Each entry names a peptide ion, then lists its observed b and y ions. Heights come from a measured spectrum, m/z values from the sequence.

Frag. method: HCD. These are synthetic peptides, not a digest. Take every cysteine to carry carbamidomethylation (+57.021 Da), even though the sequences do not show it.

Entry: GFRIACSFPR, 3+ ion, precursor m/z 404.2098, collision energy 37
136.589 4 y2++
175.119 61 y1
181.103 5 b3++
205.097 6 b2
210.124 2 y3++
272.172 100 y2
361.198 69 b3
419.240 24 y3
474.282 18 b4
503.766 9 y8++
506.272 63 y4
545.319 28 b5
577.300 2 y9++
666.303 18 y5
705.350 4 b6
737.340 6 y6
792.382 3 b7
850.424 3 y7

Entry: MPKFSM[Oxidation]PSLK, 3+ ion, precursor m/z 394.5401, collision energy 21
147.113 2 y1
222.644 1 y4++
260.197 1 y2
347.229 1 y3
369.669 2 b6++
444.282 10 y4
461.712 1 b8++
477.260 7 y8++
504.264 1 b4
525.786 100 y9++
591.296 1 b5
591.317 1 y5
678.349 2 y6
738.331 1 b6
825.417 11 y7
953.512 1 y8

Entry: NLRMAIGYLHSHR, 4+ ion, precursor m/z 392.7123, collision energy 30
156.593 7 y2++
175.119 91 y1
192.621 5 b3++
268.638 63 y4++
312.178 27 y2
325.180 32 y5++
384.235 34 b3
399.210 96 y3
406.712 15 y6++
435.222 98 y7++
485.266 6 y12+++
491.764 20 y8++
515.276 11 b4
527.283 41 y9++
536.269 100 y4
586.313 28 b5
649.353 28 y5
812.416 5 y6
869.438 13 y7

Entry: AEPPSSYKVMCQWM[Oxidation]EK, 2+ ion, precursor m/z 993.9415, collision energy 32
147.113 4 y1
201.087 6 b2
276.155 5 y2
423.191 6 y3
569.257 3 b6
609.270 7 y4
732.320 3 b7
845.375 9 y13++
893.902 100 y14++
897.359 4 y6
1028.400 7 y7
1127.468 4 y8
1255.563 3 y9
1689.743 5 y13